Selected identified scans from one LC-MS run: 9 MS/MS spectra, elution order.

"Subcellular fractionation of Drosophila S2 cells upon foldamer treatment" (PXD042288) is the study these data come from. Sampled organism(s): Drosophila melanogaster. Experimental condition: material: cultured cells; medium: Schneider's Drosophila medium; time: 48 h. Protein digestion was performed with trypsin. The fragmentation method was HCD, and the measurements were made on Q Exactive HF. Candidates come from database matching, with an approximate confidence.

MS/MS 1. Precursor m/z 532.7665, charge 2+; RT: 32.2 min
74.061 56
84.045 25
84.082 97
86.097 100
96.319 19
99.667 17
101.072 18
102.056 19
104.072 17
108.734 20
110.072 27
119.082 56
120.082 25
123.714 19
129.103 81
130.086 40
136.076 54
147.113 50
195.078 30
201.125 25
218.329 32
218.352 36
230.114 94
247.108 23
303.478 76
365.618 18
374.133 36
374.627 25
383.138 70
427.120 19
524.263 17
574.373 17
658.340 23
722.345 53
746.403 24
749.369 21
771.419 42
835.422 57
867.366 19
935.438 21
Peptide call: TQLGELM(+15.99)EK
Estimated probability: 90%
Modifications: oxidation on M7; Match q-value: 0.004; Order not fixed by the main ion series: T1-Q2, G4-E8
Peak identities:
74.061 56 a1
84.045 25 imm(E-H2O)
84.082 97 imm(K-NH3)
86.097 100 imm(L/I)
96.319 19 unassigned
99.667 17 unassigned
101.072 18 imm(Q)
102.056 19 imm(E)
104.072 17 unassigned
108.734 20 unassigned
110.072 27 unassigned
119.082 56 unassigned
120.082 25 unassigned
123.714 19 unassigned
129.103 81 y1-H2O
130.086 40 y1-NH3
136.076 54 unassigned
147.113 50 y1
195.078 30 unassigned
201.125 25 unassigned
218.329 32 unassigned
218.352 36 unassigned
230.114 94 b2
247.108 23 unassigned
303.478 76 unassigned
365.618 18 unassigned
374.133 36 unassigned
374.627 25 unassigned
383.138 70 unassigned
427.120 19 unassigned
524.263 17 parent-NH3++
574.373 17 unassigned
658.340 23 y6-CH4SO
722.345 53 y6
746.403 24 unassigned
749.369 21 unassigned
771.419 42 unassigned
835.422 57 y7
867.366 19 unassigned
935.438 21 unassigned

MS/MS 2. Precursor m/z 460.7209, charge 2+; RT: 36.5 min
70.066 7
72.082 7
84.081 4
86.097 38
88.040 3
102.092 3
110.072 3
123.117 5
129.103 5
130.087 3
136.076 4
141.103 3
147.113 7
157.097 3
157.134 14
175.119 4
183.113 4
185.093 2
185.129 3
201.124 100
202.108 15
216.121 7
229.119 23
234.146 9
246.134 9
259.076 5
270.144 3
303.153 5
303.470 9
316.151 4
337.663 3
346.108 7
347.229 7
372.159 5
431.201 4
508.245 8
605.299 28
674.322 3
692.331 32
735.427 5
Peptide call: DLSPC[+58.0055]LSK
Estimated probability: 90%
Peak identities:
70.066 7 imm(P)
72.082 7 unassigned
84.081 4 imm(K-NH3)
86.097 38 imm(L/I)
88.040 3 a1
102.092 3 unassigned
110.072 3 unassigned
123.117 5 unassigned
129.103 5 y1-H2O
130.087 3 y1-NH3
136.076 4 unassigned
141.103 3 unassigned
147.113 7 y1
157.097 3 int SP-CO
157.134 14 unassigned
175.119 4 unassigned
183.113 4 unassigned
185.093 2 int SP
185.129 3 unassigned
201.124 100 a2
202.108 15 unassigned
216.121 7 unassigned
229.119 23 b2
234.146 9 y2
246.134 9 unassigned
259.076 5 int PC[+58.0055]
270.144 3 unassigned
303.153 5 y5++
303.470 9 unassigned
316.151 4 b3
337.663 3 y6-H2O++
346.108 7 int SPC[+58.0055]
347.229 7 y3
372.159 5 int PC[+58.0055]L
431.201 4 unassigned
508.245 8 y4
605.299 28 y5
674.322 3 y6-H2O
692.331 32 y6
735.427 5 unassigned

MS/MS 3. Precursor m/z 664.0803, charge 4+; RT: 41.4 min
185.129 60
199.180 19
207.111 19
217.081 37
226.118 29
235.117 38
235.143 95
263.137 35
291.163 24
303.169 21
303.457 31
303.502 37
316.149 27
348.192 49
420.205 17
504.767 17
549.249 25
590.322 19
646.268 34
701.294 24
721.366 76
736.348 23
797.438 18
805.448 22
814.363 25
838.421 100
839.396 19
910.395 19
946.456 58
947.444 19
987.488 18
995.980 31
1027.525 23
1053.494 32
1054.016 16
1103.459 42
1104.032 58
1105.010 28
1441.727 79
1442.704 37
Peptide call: IAYVTDVSEPHPSNSNHFQAALQK
Estimated probability: 90%
Modifications: none; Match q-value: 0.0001; Order not fixed by the main ion series: I1-A2, S8-E9, P10-H11, P12-H17, F18-K24
Peak identities:
185.129 60 b2
199.180 19 unassigned
207.111 19 unassigned
217.081 37 int TD
226.118 29 unassigned
235.117 38 unassigned
235.143 95 int YV-CO
263.137 35 int YV
291.163 24 unassigned
303.169 21 unassigned
303.457 31 unassigned
303.502 37 unassigned
316.149 27 int VTD
348.192 49 b3
420.205 17 unassigned
504.767 17 unassigned
549.249 25 unassigned
590.322 19 unassigned
646.268 34 unassigned
701.294 24 unassigned
721.366 76 y13++
736.348 23 y20+++
797.438 18 unassigned
805.448 22 y7
814.363 25 unassigned
838.421 100 y15++
839.396 19 unassigned
910.395 19 unassigned
946.456 58 y17++
947.444 19 unassigned
987.488 18 y18-NH3++
995.980 31 y18++
1027.525 23 unassigned
1053.494 32 y19++
1054.016 16 unassigned
1103.459 42 unassigned
1104.032 58 y20++
1105.010 28 unassigned
1441.727 79 y13
1442.704 37 unassigned

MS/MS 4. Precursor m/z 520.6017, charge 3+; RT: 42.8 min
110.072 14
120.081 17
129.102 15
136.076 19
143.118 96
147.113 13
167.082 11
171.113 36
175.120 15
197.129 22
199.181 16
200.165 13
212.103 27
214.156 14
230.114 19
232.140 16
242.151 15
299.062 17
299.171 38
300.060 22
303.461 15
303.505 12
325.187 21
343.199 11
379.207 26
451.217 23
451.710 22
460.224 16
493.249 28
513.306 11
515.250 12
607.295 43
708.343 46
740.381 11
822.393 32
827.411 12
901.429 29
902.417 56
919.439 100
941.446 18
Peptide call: GLQLTQPNTNNFGR
Estimated probability: 99%
Modifications: none; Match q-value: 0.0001; Order not fixed by the main ion series: G1-L2, L4-T5
Peak identities:
110.072 14 unassigned
120.081 17 imm(F)
129.102 15 unassigned
136.076 19 unassigned
143.118 96 a2
147.113 13 unassigned
167.082 11 unassigned
171.113 36 b2
175.120 15 y1
197.129 22 unassigned
199.181 16 unassigned
200.165 13 unassigned
212.103 27 int PN
214.156 14 int LQ-CO
230.114 19 int TQ
232.140 16 y2
242.151 15 int LQ
299.062 17 unassigned
299.171 38 b3
300.060 22 unassigned
303.461 15 unassigned
303.505 12 unassigned
325.187 21 int QLT-H2O
343.199 11 int QLT
379.207 26 y3
451.217 23 y8-H2O++
451.710 22 y8-NH3++
460.224 16 y8++
493.249 28 y4
513.306 11 b5
515.250 12 y9-H2O++
607.295 43 y5
708.343 46 y6
740.381 11 unassigned
822.393 32 y7
827.411 12 unassigned
901.429 29 y8-H2O
902.417 56 y8-NH3
919.439 100 y8
941.446 18 unassigned

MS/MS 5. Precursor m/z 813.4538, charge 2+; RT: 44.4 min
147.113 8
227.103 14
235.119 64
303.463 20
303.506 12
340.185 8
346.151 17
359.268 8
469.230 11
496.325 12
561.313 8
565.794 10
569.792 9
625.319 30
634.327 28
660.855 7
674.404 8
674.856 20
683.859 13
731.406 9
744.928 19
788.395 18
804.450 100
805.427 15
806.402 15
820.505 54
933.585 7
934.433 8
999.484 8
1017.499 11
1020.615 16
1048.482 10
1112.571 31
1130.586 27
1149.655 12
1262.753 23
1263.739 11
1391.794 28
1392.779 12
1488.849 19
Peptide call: HPELESIPNLHVIK
Estimated probability: 99%
Modifications: none; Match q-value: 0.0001; Order not fixed by the main ion series: P8-N9
Peak identities:
147.113 8 y1
227.103 14 int PE
235.119 64 b2
303.463 20 unassigned
303.506 12 unassigned
340.185 8 int PEL
346.151 17 b3-H2O
359.268 8 y3
469.230 11 int PELE
496.325 12 y4
561.313 8 int PNLHV
565.794 10 b10++
569.792 9 unassigned
625.319 30 b11-H2O++
634.327 28 b11++
660.855 7 unassigned
674.404 8 int PNLHVI
674.856 20 b12-H2O++
683.859 13 b12++
731.406 9 b13-H2O++
744.928 19 y13++
788.395 18 b7-H2O
804.450 100 parent-H2O++
805.427 15 unassigned
806.402 15 b7
820.505 54 y7
933.585 7 y8
934.433 8 unassigned
999.484 8 b9-H2O
1017.499 11 b9
1020.615 16 y9
1048.482 10 unassigned
1112.571 31 b10-H2O
1130.586 27 b10
1149.655 12 y10
1262.753 23 y11
1263.739 11 unassigned
1391.794 28 y12
1392.779 12 unassigned
1488.849 19 y13

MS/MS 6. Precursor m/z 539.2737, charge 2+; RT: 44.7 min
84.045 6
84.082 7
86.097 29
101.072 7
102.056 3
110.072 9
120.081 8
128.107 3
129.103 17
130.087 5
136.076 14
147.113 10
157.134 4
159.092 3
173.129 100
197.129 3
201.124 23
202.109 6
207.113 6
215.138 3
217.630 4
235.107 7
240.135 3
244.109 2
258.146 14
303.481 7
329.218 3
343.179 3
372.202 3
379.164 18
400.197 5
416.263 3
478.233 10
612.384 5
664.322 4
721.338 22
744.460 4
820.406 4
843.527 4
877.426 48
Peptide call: TVGVGWVC[+58.0055]AK
Estimated probability: 90%
Peak identities:
84.045 6 unassigned
84.082 7 imm(K-NH3)
86.097 29 unassigned
101.072 7 unassigned
102.056 3 unassigned
110.072 9 unassigned
120.081 8 unassigned
128.107 3 unassigned
129.103 17 y1-H2O
130.087 5 y1-NH3
136.076 14 unassigned
147.113 10 y1
157.134 4 unassigned
159.092 3 imm(W)
173.129 100 a2
197.129 3 unassigned
201.124 23 b2
202.109 6 unassigned
207.113 6 unassigned
215.138 3 unassigned
217.630 4 unassigned
235.107 7 unassigned
240.135 3 b3-H2O
244.109 2 int GW
258.146 14 b3
303.481 7 unassigned
329.218 3 unassigned
343.179 3 int VGW
372.202 3 unassigned
379.164 18 y3
400.197 5 int GVGW
416.263 3 unassigned
478.233 10 y4
612.384 5 unassigned
664.322 4 unassigned
721.338 22 y6
744.460 4 unassigned
820.406 4 y7
843.527 4 unassigned
877.426 48 y8

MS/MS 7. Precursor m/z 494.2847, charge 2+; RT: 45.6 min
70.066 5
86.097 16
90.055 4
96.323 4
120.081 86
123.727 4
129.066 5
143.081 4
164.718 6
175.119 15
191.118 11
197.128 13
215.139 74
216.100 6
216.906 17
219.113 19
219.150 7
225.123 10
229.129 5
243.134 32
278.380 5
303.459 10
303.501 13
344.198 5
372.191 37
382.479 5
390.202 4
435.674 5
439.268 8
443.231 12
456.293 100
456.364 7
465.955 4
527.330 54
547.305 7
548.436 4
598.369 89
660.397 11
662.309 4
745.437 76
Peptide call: ELFAAPIAR
Estimated probability: 99%
Modifications: none; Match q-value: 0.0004; Order not fixed by the main ion series: E1-L2, P6-A8
Peak identities:
70.066 5 imm(P)
86.097 16 imm(L/I)
90.055 4 unassigned
96.323 4 unassigned
120.081 86 imm(F)
123.727 4 unassigned
129.066 5 unassigned
143.081 4 int AA
164.718 6 unassigned
175.119 15 y1
191.118 11 int FA-CO
197.128 13 unassigned
215.139 74 a2
216.100 6 unassigned
216.906 17 unassigned
219.113 19 int FA
219.150 7 unassigned
225.123 10 b2-H2O
229.129 5 y2-NH3
243.134 32 b2
278.380 5 unassigned
303.459 10 unassigned
303.501 13 unassigned
344.198 5 unassigned
372.191 37 b3-H2O
382.479 5 unassigned
390.202 4 b3
435.674 5 unassigned
439.268 8 y4-NH3
443.231 12 b4-H2O
456.293 100 y4
456.364 7 unassigned
465.955 4 unassigned
527.330 54 y5
547.305 7 unassigned
548.436 4 unassigned
598.369 89 y6
660.397 11 unassigned
662.309 4 unassigned
745.437 76 y7

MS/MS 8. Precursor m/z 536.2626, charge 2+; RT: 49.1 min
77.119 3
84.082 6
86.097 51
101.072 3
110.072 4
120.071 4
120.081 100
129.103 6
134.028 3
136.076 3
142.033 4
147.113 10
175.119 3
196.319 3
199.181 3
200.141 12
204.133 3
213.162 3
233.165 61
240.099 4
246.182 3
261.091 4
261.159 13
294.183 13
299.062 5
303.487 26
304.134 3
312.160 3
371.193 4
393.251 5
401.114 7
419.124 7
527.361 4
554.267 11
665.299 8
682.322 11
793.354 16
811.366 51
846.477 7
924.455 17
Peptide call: FLEQC[+58.0055]VFK
Estimated probability: 90%
Peak identities:
77.119 3 unassigned
84.082 6 imm(K-NH3)
86.097 51 imm(L/I)
101.072 3 imm(Q)
110.072 4 unassigned
120.071 4 unassigned
120.081 100 imm(F)
129.103 6 y1-H2O
134.028 3 unassigned
136.076 3 unassigned
142.033 4 unassigned
147.113 10 y1
175.119 3 unassigned
196.319 3 unassigned
199.181 3 unassigned
200.141 12 unassigned
204.133 3 unassigned
213.162 3 unassigned
233.165 61 a2
240.099 4 unassigned
246.182 3 unassigned
261.091 4 int C[+58.0055]V
261.159 13 b2
294.183 13 y2
299.062 5 unassigned
303.487 26 unassigned
304.134 3 unassigned
312.160 3 unassigned
371.193 4 int LEQ
393.251 5 y3
401.114 7 int EQC[+58.0055]-H2O
419.124 7 int EQC[+58.0055]
527.361 4 unassigned
554.267 11 y4
665.299 8 y5-NH3
682.322 11 y5
793.354 16 y6-H2O
811.366 51 y6
846.477 7 unassigned
924.455 17 y7

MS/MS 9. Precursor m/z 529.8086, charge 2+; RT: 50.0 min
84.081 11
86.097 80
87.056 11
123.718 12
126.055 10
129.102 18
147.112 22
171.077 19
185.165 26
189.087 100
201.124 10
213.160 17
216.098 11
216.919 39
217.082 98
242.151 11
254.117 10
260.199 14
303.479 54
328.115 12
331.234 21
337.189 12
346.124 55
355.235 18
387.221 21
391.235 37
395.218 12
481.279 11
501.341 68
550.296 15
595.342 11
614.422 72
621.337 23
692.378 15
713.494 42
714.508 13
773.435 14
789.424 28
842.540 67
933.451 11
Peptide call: SEEVLGLALK
Estimated probability: 99%
Modifications: none; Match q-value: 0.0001; Order not fixed by the main ion series: S1-E2, G6-L7
Peak identities:
84.081 11 imm(K-NH3)
86.097 80 imm(L/I)
87.056 11 unassigned
123.718 12 unassigned
126.055 10 unassigned
129.102 18 y1-H2O
147.112 22 y1
171.077 19 unassigned
185.165 26 int VL-CO
189.087 100 a2
201.124 10 unassigned
213.160 17 int VL
216.098 11 unassigned
216.919 39 unassigned
217.082 98 b2
242.151 11 int GLA
254.117 10 unassigned
260.199 14 y2
303.479 54 unassigned
328.115 12 b3-H2O
331.234 21 y3
337.189 12 unassigned
346.124 55 b3
355.235 18 int LGLA
387.221 21 unassigned
391.235 37 unassigned
395.218 12 unassigned
481.279 11 unassigned
501.341 68 y5
550.296 15 unassigned
595.342 11 unassigned
614.422 72 y6
621.337 23 unassigned
692.378 15 unassigned
713.494 42 y7
714.508 13 unassigned
773.435 14 unassigned
789.424 28 unassigned
842.540 67 y8
933.451 11 unassigned